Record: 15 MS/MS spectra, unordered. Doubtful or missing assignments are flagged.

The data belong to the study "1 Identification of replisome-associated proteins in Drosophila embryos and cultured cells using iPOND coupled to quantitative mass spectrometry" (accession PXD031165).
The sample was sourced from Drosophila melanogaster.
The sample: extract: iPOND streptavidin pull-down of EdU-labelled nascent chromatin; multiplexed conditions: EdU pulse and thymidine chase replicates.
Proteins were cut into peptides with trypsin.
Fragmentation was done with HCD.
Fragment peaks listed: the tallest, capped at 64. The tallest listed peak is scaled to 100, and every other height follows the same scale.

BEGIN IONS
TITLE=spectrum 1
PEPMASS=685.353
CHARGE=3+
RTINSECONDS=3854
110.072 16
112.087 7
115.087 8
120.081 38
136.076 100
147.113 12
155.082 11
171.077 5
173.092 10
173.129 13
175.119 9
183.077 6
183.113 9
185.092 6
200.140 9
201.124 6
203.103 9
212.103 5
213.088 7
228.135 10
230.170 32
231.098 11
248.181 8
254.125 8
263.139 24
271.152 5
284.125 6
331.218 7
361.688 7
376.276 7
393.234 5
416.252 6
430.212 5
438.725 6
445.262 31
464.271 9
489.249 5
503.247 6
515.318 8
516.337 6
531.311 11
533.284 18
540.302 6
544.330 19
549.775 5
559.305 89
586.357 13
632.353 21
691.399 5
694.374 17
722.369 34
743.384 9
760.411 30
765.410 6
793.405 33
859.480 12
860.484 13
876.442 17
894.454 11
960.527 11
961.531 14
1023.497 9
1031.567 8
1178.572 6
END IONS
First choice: [TMT6plex]-TNNYATEATVQVNRPF, 0.99
Fragment matches: {"112.087": "immonium R-NH3", "120.081": "immonium F", "136.076": "immonium Y", "155.082": "internal-AT-H2O", "173.092": "internal-AT", "173.129": "internal-TV-CO", "183.113": "internal-TV-H2O", "200.140": "internal-VQ-CO", "201.124": "internal-TV", "203.103": "internal-TE-CO", "213.088": "internal-TE-H2O", "228.135": "internal-VQ", "230.170": "whole tag", "231.098": "internal-TE", "263.139": "y2", "271.152": "internal-NR", "331.218": "b1", "445.262": "b2", "531.311": "a3", "533.284": "y4", "559.305": "b3", "632.353": "y5", "694.374": "a4", "722.369": "b4", "743.384": "y6-NH3", "760.411": "y6", "765.410": "a5", "793.405": "b5", "859.480": "y7", "860.484": "y7 iso1", "876.442": "b6-H2O", "894.454": "b6", "960.527": "y8", "1023.497": "b7", "1031.567": "y9"}

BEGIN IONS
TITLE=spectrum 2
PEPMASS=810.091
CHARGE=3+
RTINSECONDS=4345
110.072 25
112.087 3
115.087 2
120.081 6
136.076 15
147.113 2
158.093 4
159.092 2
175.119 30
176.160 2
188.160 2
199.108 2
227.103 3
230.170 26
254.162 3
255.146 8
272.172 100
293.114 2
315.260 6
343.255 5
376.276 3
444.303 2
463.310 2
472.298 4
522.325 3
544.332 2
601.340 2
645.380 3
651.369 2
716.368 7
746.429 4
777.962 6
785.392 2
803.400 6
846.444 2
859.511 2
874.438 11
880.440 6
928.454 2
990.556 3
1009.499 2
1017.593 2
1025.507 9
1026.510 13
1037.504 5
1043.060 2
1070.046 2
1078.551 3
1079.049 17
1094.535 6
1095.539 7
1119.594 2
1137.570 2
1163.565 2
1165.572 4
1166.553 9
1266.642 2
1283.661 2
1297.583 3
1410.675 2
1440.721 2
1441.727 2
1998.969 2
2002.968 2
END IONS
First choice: [TMT6plex]-IEEDSAYEMLTTAK[TMT6plex]DPR at M+1, 0.99
Fragment matches: {"112.087": "immonium R-NH3", "136.076": "immonium Y", "158.093": "y1-NH3", "175.119": "y1", "230.170": "whole tag", "254.162": "y2-H2O", "255.146": "y2-NH3", "272.172": "y2", "293.114": "internal-YE", "315.260": "a1", "343.255": "b1", "444.303": "a2", "472.298": "b2", "544.332": "internal-AK[TMT6plex]D", "601.340": "b3", "645.380": "internal-TAK[TMT6plex]D", "716.368": "b4", "785.392": "b5-H2O", "803.400": "b5", "846.444": "a6", "874.438": "b6", "1017.593": "y7", "1037.504": "b7", "1078.551": "b15^2+", "1079.049": "b15^2+ iso1", "1166.553": "b8", "1297.583": "b9", "1410.675": "b10"}

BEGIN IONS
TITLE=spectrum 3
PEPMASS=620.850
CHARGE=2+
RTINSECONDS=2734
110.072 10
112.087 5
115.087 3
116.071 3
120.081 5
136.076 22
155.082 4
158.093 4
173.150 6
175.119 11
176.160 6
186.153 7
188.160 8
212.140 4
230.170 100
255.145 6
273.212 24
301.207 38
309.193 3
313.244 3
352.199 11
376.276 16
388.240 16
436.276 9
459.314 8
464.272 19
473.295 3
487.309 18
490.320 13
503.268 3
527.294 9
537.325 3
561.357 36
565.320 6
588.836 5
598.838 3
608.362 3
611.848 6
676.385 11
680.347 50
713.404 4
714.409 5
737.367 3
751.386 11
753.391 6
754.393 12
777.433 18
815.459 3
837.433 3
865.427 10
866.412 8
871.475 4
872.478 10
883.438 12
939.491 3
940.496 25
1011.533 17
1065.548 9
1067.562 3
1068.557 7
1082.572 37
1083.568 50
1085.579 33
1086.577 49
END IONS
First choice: [TMT6plex]-AYTDANK[TMT6plex], 0.99
Fragment matches: {"136.076": "immonium Y", "230.170": "whole tag", "273.212": "a1", "301.207": "b1", "376.276": "y1", "436.276": "a2", "464.272": "b2", "473.295": "y2-NH3", "490.320": "y2", "537.325": "a3", "561.357": "y3", "565.320": "b3", "611.848": "prec-H2O^2+", "676.385": "y4", "680.347": "b4", "751.386": "b5", "777.433": "y5", "837.433": "a6", "865.427": "b6", "940.496": "y6"}

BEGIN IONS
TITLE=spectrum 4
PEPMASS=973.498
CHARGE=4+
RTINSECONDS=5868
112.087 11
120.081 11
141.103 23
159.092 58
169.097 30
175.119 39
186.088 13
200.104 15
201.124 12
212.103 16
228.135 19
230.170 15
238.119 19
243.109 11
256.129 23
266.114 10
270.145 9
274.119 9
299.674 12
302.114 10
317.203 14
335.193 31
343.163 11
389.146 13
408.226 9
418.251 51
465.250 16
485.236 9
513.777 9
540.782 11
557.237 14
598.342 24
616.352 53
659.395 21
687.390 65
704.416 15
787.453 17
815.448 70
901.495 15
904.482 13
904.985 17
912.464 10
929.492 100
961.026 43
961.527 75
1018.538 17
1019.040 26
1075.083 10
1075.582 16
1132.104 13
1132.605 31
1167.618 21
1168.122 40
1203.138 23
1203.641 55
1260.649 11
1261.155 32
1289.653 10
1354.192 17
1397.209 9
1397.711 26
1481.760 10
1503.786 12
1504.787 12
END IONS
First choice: [TMT6plex]-STPTAQNPASWDAANLDISSITLQEFEEILSRR at M+1, 0.80
Fragment matches: {"112.087": "immonium R-NH3", "120.081": "immonium F", "141.103": "internal-PA-CO", "159.092": "immonium W", "169.097": "internal-PA", "175.119": "y1", "186.088": "internal-AN", "200.104": "internal-AQ", "201.124": "internal-IS", "212.103": "internal-NP", "228.135": "internal-NL", "230.170": "whole tag", "238.119": "internal-PAS-H2O", "243.109": "internal-QN", "256.129": "internal-PAS", "270.145": "internal-PTA", "274.119": "internal-SW", "302.114": "internal-WD", "317.203": "b1", "343.163": "internal-NLD", "389.146": "internal-SWD", "418.251": "b2", "557.237": "internal-PASWD", "598.342": "b4-H2O", "616.352": "b4", "659.395": "a5", "687.390": "b5", "787.453": "a6", "815.448": "b6", "901.495": "a7", "904.482": "y15^2+", "904.985": "y15^2+ iso1", "912.464": "b7-NH3", "929.492": "b7", "961.026": "y16^2+", "961.527": "y16^2+ iso1", "1018.538": "y17^2+", "1019.040": "y17^2+ iso1", "1075.083": "y18^2+", "1075.582": "y18^2+ iso1", "1132.104": "y19^2+", "1132.605": "y19^2+ iso1", "1167.618": "y20^2+", "1168.122": "y20^2+ iso1", "1203.138": "y21^2+", "1203.641": "y21^2+ iso1", "1260.649": "y22^2+", "1261.155": "y22^2+ iso1", "1289.653": "y10-NH3", "1397.209": "y24^2+", "1397.711": "y24^2+ iso1", "1503.786": "y12-NH3", "1504.787": "y12-NH3 iso1"}

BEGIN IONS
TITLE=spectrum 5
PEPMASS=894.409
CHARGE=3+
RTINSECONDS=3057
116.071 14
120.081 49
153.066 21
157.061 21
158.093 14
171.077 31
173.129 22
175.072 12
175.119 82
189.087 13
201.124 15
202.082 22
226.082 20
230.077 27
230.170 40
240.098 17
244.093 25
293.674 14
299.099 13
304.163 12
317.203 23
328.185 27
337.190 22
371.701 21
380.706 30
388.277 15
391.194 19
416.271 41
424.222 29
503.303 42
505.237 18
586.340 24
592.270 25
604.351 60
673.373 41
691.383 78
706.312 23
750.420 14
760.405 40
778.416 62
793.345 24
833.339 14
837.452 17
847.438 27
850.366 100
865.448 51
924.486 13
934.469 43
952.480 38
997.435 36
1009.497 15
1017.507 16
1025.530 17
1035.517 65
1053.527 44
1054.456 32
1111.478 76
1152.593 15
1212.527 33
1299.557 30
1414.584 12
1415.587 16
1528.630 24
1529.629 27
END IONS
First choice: [TMT6plex]-SVSTSSSSTVNDSTGGFGSNSNSER at M+1, 0.99
Fragment matches: {"120.081": "immonium F", "157.061": "internal-SS-H2O", "158.093": "y1-NH3", "171.077": "internal-ST-H2O", "173.129": "internal-TV-CO", "175.072": "internal-SS", "175.119": "y1", "189.087": "internal-ST", "201.124": "internal-TV", "202.082": "internal-SN", "230.077": "internal-ND", "230.170": "whole tag", "304.163": "y2", "317.203": "b1", "388.277": "a2", "391.194": "y3", "416.271": "b2", "503.303": "b3", "505.237": "y4", "586.340": "b4-H2O", "592.270": "y5", "604.351": "b4", "673.373": "b5-H2O", "691.383": "b5", "706.312": "y6", "750.420": "a6", "760.405": "b6-H2O", "778.416": "b6", "793.345": "y7", "833.339": "y8-NH3", "837.452": "a7", "847.438": "b7-H2O", "850.366": "y8", "865.448": "b7", "924.486": "a8", "934.469": "b8-H2O", "952.480": "b8", "997.435": "y9", "1025.530": "a9", "1035.517": "b9-H2O", "1053.527": "b9", "1054.456": "y10", "1111.478": "y11", "1152.593": "b10", "1212.527": "y12", "1299.557": "y13", "1414.584": "y14", "1415.587": "y14 iso1", "1528.630": "y15", "1529.629": "y15 iso1"}

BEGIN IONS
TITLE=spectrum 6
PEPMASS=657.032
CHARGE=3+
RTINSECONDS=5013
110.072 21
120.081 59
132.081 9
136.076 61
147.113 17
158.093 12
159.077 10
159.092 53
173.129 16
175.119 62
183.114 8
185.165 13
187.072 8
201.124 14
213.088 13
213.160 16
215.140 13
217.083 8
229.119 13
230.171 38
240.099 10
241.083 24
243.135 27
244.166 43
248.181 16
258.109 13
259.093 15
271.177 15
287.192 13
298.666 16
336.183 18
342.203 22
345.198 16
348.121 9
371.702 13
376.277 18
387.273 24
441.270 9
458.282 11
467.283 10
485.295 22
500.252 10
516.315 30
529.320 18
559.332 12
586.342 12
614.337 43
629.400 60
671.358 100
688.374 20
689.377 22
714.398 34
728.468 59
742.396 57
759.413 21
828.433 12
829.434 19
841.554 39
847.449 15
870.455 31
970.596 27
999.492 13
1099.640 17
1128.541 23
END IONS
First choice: [TMT6plex]-GPTEGAQEELVLEVLR, 0.99
Fragment matches: {"158.093": "y1-NH3", "159.077": "internal-EG-CO", "175.119": "y1", "185.165": "internal-LV-CO", "187.072": "internal-EG", "201.124": "internal-EV-CO", "213.160": "internal-LV", "215.140": "internal-EL-CO", "229.119": "internal-EV", "230.171": "whole tag", "240.099": "internal-QE-H2O", "241.083": "internal-EE-H2O", "243.135": "internal-EL", "258.109": "internal-QE", "259.093": "internal-EE", "271.177": "y2-NH3", "287.192": "b1", "342.203": "internal-ELV", "387.273": "y3", "441.270": "internal-VLEV", "467.283": "b3-H2O", "485.295": "b3", "516.315": "y4", "586.342": "a4", "614.337": "b4", "629.400": "y5", "671.358": "b5", "714.398": "a6", "728.468": "y6", "742.396": "b6", "841.554": "y7", "870.455": "b7", "970.596": "y8", "999.492": "b8", "1099.640": "y9", "1128.541": "b9"}

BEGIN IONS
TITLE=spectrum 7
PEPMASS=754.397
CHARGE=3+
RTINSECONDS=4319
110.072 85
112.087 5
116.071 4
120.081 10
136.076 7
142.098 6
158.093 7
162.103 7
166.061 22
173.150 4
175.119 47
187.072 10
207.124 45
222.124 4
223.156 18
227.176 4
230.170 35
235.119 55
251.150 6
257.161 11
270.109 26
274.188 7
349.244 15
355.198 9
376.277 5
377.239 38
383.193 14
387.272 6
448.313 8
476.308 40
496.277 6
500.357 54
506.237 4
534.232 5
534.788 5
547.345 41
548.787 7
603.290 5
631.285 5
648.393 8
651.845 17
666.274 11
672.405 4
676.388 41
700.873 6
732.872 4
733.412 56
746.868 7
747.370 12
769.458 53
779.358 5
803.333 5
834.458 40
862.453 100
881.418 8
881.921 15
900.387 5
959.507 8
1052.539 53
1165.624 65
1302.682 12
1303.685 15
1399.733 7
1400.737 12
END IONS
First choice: [TMT6plex]-FVAEGEPHID[Dehydrated]GEPGDLIVR, 0.80 or [TMT6plex]-FVAEGEPHIDGE[Dehydrated]PGDLIVR, 0.10
Fragment matches for the first candidate: {"110.072": "immonium H", "112.087": "immonium R-NH3", "120.081": "immonium F", "158.093": "y1-NH3", "175.119": "y1", "187.072": "internal-EG", "207.124": "internal-PH-CO", "223.156": "internal-HI-CO", "227.176": "internal-LI", "230.170": "whole tag", "235.119": "internal-PH", "251.150": "internal-HI", "257.161": "y2-NH3", "270.109": "internal-PGD", "274.188": "y2", "349.244": "a1", "377.239": "b1", "383.193": "internal-PGDL", "387.272": "y3", "448.313": "a2", "476.308": "b2", "496.277": "internal-PGDLI", "500.357": "y4", "547.345": "b3", "548.787": "b8^2+", "631.285": "internal-PHID[Dehydrated]GE", "648.393": "a4", "651.845": "y12^2+", "672.405": "y6", "676.388": "b4", "733.412": "b5", "746.868": "b12^2+", "747.370": "b12^2+ iso1", "769.458": "y7", "834.458": "a6", "862.453": "b6", "881.418": "b15^2+", "881.921": "b15^2+ iso1", "959.507": "b7", "1052.539": "y10", "1165.624": "y11", "1302.682": "y12", "1303.685": "y12 iso1", "1399.733": "y13", "1400.737": "y13 iso1"}

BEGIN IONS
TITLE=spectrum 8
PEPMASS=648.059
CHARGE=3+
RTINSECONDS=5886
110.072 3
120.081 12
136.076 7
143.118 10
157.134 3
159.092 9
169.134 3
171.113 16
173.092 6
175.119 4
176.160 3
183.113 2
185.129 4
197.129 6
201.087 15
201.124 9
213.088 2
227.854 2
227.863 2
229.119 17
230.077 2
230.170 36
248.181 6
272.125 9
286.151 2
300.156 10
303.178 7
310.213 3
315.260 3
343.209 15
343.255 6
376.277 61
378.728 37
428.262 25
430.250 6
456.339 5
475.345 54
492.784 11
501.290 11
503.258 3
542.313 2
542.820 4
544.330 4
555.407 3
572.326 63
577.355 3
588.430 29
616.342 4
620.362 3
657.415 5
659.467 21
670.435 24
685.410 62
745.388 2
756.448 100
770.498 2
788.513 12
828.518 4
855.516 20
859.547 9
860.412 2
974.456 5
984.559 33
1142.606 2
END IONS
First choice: [TMT6plex]-AQ[Deamidated]AAIAVEVAEALVK[TMT6plex], 0.98
Fragment matches: {"143.118": "internal-AV-CO", "157.134": "internal-AI-CO", "171.113": "internal-AV", "173.092": "internal-Q[Deamidated]A-CO", "185.129": "internal-AI", "201.087": "internal-Q[Deamidated]A", "201.124": "internal-VE-CO", "229.119": "internal-VE", "230.170": "whole tag", "272.125": "internal-Q[Deamidated]AA", "300.156": "internal-AVE", "376.277": "y1", "430.250": "b2", "475.345": "y2", "501.290": "b3", "544.330": "y8^2+", "572.326": "b4", "588.430": "y3", "657.415": "a5", "659.467": "y4", "685.410": "b5", "756.448": "b6", "770.498": "y5-H2O", "788.513": "y5", "855.516": "b7", "859.547": "y6", "984.559": "b8"}

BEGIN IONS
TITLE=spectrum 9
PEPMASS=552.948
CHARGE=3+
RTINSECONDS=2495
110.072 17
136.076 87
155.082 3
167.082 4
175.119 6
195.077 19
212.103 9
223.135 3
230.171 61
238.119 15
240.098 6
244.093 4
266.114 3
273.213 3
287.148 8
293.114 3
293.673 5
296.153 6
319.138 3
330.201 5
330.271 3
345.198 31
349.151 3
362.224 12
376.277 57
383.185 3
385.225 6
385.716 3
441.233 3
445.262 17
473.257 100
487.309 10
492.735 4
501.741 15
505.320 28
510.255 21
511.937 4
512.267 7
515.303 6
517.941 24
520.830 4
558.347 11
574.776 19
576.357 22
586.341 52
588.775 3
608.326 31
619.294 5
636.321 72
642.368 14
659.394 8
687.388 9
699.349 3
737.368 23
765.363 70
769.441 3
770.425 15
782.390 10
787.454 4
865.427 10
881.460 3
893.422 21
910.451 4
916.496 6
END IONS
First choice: [TMT6plex]-DQYEGQM[Oxidation]RINR at M+2, 0.90
Fragment matches: {"136.076": "immonium Y", "175.119": "y1", "230.171": "whole tag", "293.114": "internal-YE", "345.198": "b1", "385.225": "y3-NH3", "445.262": "a2", "473.257": "b2", "501.741": "y8-NH3^2+", "510.255": "y8^2+", "558.347": "y4", "608.326": "a3", "619.294": "b3-NH3", "636.321": "b3", "737.368": "a4", "765.363": "b4", "769.441": "y6-CH4SO"}

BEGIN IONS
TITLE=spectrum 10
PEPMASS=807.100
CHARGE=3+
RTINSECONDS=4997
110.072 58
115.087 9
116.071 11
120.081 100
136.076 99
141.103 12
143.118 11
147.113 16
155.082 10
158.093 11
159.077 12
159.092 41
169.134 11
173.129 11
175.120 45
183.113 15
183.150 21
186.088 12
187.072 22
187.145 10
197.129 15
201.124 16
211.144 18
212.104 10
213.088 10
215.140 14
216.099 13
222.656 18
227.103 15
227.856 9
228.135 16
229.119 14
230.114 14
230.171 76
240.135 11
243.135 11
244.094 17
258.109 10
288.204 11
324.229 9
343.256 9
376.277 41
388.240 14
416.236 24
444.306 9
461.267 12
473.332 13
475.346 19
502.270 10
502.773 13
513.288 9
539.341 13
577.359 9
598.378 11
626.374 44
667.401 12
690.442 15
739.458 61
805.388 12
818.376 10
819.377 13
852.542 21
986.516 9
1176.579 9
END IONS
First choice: [TMT6plex]-GEPILIFGETEPEAFDRLR at M+1, 0.99
Fragment matches: {"120.081": "immonium F", "158.093": "y1-NH3", "175.120": "y1", "222.656": "y3^2+", "230.171": "whole tag", "288.204": "y2", "324.229": "internal-PIL", "388.240": "a2", "416.236": "b2", "444.306": "y3", "502.270": "y8^2+", "502.773": "y8^2+ iso1", "513.288": "b3", "598.378": "a4", "626.374": "b4", "739.458": "b5", "852.542": "b6", "986.516": "y8-NH3"}

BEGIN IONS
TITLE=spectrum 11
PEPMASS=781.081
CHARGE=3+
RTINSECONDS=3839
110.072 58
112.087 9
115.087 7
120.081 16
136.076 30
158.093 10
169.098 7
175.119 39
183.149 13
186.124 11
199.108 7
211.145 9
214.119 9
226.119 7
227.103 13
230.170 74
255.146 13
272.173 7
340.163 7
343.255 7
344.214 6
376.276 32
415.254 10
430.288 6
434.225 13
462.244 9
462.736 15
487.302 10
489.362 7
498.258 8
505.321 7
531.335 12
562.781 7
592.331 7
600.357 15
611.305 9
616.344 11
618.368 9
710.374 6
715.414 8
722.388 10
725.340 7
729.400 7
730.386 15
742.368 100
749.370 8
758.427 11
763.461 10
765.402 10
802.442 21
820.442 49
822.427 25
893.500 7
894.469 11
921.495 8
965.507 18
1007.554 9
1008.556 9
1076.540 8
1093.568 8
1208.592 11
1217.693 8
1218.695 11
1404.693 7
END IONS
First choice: [TMT6plex]-LEQ[Deamidated]EHGAEPIITAPSVTYR, 0.25
Fragment matches: {"110.072": "immonium H", "112.087": "immonium R-NH3", "136.076": "immonium Y", "158.093": "y1-NH3", "175.119": "y1", "230.170": "whole tag", "343.255": "b1", "434.225": "b5^2+", "462.736": "b6^2+", "498.258": "b7^2+", "562.781": "b8^2+", "611.305": "b9^2+", "722.388": "y6", "730.386": "b4", "894.469": "y8", "1007.554": "y9", "1008.556": "y9 iso1", "1217.693": "y11", "1218.695": "y11 iso1"}

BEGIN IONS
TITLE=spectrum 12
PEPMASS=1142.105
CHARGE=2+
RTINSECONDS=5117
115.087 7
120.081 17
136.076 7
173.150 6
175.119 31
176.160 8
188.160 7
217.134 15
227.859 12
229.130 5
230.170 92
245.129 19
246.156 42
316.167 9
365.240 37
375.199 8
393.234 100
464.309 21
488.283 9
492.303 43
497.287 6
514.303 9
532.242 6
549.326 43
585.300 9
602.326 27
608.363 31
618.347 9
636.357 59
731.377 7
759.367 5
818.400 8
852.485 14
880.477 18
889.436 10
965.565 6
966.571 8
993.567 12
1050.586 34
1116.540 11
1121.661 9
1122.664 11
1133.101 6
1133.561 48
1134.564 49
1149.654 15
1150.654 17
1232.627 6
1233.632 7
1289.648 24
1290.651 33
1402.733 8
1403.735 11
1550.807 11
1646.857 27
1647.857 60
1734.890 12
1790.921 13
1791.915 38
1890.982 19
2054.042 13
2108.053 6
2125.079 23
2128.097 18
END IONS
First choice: [TMT6plex]-YVGSPFLGVPFASENLEAR at M+1, 0.99
Fragment matches: {"120.081": "immonium F", "136.076": "immonium Y", "175.119": "y1", "217.134": "internal-PF-CO", "229.130": "y2-NH3", "230.170": "whole tag", "245.129": "internal-PF", "246.156": "y2", "316.167": "internal-PFA", "365.240": "a1", "375.199": "y3", "393.234": "b1", "464.309": "a2", "488.283": "y4", "492.303": "b2", "514.303": "internal-PFLGV", "532.242": "internal-PFASE", "549.326": "b3", "585.300": "y5-NH3", "602.326": "y5", "608.363": "a4", "618.347": "b4-H2O", "636.357": "b4", "818.400": "y7", "852.485": "a6", "880.477": "b6", "889.436": "y8", "965.565": "a7", "966.571": "a7 iso1", "993.567": "b7", "1050.586": "b8", "1116.540": "y10-NH3", "1121.661": "a9", "1122.664": "a9 iso1", "1133.101": "prec-NH3^2+", "1133.561": "y10", "1134.564": "y10 iso1", "1149.654": "b9", "1150.654": "b9 iso1", "1232.627": "y11", "1233.632": "y11 iso1", "1289.648": "y12", "1290.651": "y12 iso1", "1402.733": "y13", "1403.735": "y13 iso1", "1646.857": "y15", "1647.857": "y15 iso1", "1790.921": "y17", "1791.915": "y17 iso1", "1890.982": "b16-NH3"}

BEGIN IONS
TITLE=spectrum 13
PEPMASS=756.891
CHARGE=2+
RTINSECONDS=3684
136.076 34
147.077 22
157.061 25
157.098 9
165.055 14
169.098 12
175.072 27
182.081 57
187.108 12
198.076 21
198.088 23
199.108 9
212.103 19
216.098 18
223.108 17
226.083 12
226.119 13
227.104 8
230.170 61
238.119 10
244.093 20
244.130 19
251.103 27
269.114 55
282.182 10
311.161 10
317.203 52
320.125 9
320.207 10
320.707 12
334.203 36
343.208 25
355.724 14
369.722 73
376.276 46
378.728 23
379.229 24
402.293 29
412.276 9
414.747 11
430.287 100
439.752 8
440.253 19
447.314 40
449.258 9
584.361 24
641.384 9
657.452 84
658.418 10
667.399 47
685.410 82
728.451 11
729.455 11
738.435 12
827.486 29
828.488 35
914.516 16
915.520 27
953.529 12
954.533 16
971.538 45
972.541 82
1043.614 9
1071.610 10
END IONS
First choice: [TMT6plex]-SLPGTAASGVSSSY, 0.99
Fragment matches: {"136.076": "immonium Y", "182.081": "y1", "198.088": "internal-ASG-H2O", "216.098": "internal-ASG", "226.119": "internal-TAA-H2O", "230.170": "whole tag", "244.130": "internal-TAA", "251.103": "y2-H2O", "269.114": "y2", "317.203": "b1", "402.293": "a2", "412.276": "b2-H2O", "430.287": "b2", "584.361": "b4", "667.399": "b5-H2O", "685.410": "b5", "738.435": "b6-H2O", "827.486": "b7", "914.516": "b8", "953.529": "b9-H2O", "971.538": "b9"}

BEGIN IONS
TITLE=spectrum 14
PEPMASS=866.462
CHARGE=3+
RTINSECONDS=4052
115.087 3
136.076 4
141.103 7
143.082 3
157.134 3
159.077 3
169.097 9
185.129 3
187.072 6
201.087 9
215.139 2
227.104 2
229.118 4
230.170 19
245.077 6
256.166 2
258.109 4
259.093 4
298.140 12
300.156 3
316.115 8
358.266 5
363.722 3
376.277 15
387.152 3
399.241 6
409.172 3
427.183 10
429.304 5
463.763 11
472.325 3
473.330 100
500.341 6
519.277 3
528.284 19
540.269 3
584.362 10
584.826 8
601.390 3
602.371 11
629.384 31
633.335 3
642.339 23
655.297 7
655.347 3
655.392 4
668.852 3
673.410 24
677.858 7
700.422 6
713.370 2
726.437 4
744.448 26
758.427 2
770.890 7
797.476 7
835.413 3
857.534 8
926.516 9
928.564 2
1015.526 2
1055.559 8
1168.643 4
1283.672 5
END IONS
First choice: K[TMT6plex]AAEPAEELDAADEALAAEPK[TMT6plex], 0.70 or [TMT6plex]-KAAEPAEELDAADEALAAEPK[TMT6plex], 0.25
Fragment matches for the first candidate: {"115.087": "internal-AA-CO", "141.103": "internal-PA-CO", "143.082": "internal-AA", "157.134": "internal-AL-CO", "159.077": "internal-DA-CO", "169.097": "internal-PA", "185.129": "internal-AL", "187.072": "internal-DA", "201.087": "internal-AE", "227.104": "internal-EP", "229.118": "internal-LD", "230.170": "whole tag", "245.077": "internal-DE", "256.166": "internal-ALA", "258.109": "internal-DAA", "259.093": "internal-EE", "298.140": "internal-AEP", "300.156": "internal-LDA", "316.115": "internal-ADE", "358.266": "y1-H2O", "363.722": "b5^2+", "376.277": "y1", "387.152": "internal-AADE", "399.241": "b6^2+", "427.183": "internal-EPAE", "429.304": "b2", "463.763": "b7^2+", "473.330": "y2", "500.341": "b3", "519.277": "b8-H2O^2+", "528.284": "b8^2+", "540.269": "internal-PAEEL", "584.362": "y3-H2O", "584.826": "b9^2+", "601.390": "a4", "602.371": "y3", "629.384": "b4", "633.335": "b10-H2O^2+", "642.339": "b10^2+", "655.297": "internal-PAEELD", "668.852": "b11-H2O^2+", "673.410": "y4", "677.858": "b11^2+", "713.370": "b12^2+", "726.437": "b5", "744.448": "y5", "770.890": "b13^2+", "797.476": "b6", "835.413": "b14^2+", "857.534": "y6", "926.516": "b7", "928.564": "y7", "1055.559": "b8", "1168.643": "b9", "1283.672": "b10"}

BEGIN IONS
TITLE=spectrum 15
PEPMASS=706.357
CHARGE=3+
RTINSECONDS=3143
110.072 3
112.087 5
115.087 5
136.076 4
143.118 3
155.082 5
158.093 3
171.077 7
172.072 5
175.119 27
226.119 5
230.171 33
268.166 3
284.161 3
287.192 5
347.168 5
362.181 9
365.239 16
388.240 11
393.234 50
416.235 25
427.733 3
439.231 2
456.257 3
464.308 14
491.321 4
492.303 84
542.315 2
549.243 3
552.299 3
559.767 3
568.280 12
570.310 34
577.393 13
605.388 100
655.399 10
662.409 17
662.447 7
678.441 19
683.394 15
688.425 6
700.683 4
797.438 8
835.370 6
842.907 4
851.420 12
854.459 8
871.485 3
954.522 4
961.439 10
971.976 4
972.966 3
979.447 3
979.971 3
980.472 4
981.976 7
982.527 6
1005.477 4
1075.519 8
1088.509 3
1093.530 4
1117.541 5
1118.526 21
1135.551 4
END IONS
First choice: [TMT6plex]-GEPGLNGQP[Oxidation]GLEGYRGDR, 0.75
Fragment matches: {"112.087": "immonium R-NH3", "136.076": "immonium Y", "158.093": "y1-NH3", "175.119": "y1", "230.171": "whole tag", "268.166": "internal-PGL", "284.161": "internal-P[Oxidation]GL", "287.192": "b1", "347.168": "y3", "362.181": "y6^2+", "388.240": "a2", "416.235": "b2", "439.231": "internal-PGLNG", "542.315": "a4", "552.299": "b4-H2O", "559.767": "y10-NH3^2+", "568.280": "y10^2+", "570.310": "b4", "655.399": "a5", "683.394": "b5", "700.683": "prec-NH3^3+", "797.438": "b6", "835.370": "y7-NH3", "842.907": "y16-NH3^2+", "851.420": "y16^2+", "854.459": "b7", "954.522": "a8", "971.976": "b17^2+", "982.527": "b8", "1005.477": "y9-NH3", "1117.541": "y10-H2O", "1118.526": "y10-NH3", "1135.551": "y10"}